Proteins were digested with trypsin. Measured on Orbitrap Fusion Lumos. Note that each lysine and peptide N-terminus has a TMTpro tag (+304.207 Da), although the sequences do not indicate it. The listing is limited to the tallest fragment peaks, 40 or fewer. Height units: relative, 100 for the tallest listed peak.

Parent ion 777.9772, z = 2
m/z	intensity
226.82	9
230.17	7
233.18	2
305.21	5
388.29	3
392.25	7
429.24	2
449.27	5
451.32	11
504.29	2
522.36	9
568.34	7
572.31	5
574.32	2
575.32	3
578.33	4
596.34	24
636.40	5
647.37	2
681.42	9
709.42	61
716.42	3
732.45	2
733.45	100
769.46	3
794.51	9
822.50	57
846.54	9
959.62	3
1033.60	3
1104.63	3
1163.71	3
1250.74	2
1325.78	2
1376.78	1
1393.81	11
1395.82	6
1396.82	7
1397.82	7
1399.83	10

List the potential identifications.
SGFLIPNAK
P(correct): 0.99

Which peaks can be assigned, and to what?
733.45	y4
709.42	b4
822.50	b5
596.34	b3
451.32	y1
846.54	y5
522.36	y2
681.42	a4
794.51	a5
568.34	a3
392.25	b1
636.40	y3
449.27	b2
305.21	tag ion
716.42	y4-NH3
1033.60	b7
769.46	p-NH3 2+
959.62	y6
1104.63	b8
1163.71	y8

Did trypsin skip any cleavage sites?
No, none.